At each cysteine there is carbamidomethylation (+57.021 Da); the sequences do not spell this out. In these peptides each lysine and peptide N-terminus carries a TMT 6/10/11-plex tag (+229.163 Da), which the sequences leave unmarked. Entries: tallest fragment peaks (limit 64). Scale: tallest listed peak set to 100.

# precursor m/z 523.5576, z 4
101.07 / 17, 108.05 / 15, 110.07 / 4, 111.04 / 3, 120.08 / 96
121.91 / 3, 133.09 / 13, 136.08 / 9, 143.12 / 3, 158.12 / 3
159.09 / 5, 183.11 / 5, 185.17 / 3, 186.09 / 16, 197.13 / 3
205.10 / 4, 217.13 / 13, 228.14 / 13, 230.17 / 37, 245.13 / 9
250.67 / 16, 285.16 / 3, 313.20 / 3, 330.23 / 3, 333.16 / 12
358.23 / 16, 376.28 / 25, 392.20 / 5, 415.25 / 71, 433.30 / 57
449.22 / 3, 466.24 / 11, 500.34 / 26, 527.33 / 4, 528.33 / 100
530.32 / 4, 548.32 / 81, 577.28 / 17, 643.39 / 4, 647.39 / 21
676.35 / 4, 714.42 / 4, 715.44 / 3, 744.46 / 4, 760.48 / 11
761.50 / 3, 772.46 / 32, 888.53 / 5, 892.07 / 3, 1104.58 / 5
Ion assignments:
101.07	imm. Q
120.08	imm. F
186.09	internal-GQ
205.10	internal-FG
217.13	internal-PF-CO
228.14	internal-QV
230.17	whole tag
245.13	internal-PF
285.16	internal-GQV
330.23	a1
333.16	internal-FGQ
358.23	b1
376.28	y1
392.20	internal-PFF
415.25	b2
433.30	y2
449.22	internal-PFFG
500.34	a3
528.33	b3
530.32	y3-H2O
548.32	y3
577.28	internal-PFFGQ
647.39	y4
676.35	internal-PFFGQV
744.46	a5
760.48	y5
772.46	b5
888.53	y6
Interpretation: QGIPFFGQVQLVDGK
Confidence: 99%
Elemental formula: C92[13C]8H157N21[15N]2O25; Calculated monoisotopic mass: 2090.1930 Da; Error: +4.0 ppm; Share of listed intensity explained: 85%; Cleavages seen: 10 of 14; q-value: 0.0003; Source protein: Alpha-2-macroglobulin (A2M, A0ABI7YCN6); Residues: 350-364; Taxon: Felis catus; Observed mass: 2090.201 Da; Order not fixed by the main ion series: P4-F5, F6-V9

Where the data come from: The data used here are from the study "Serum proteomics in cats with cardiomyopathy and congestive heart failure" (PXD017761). Taxon: Felis catus. Sample details: material: serum. The protein sample was treated with trypsin for digestion. Spectra from Q Exactive.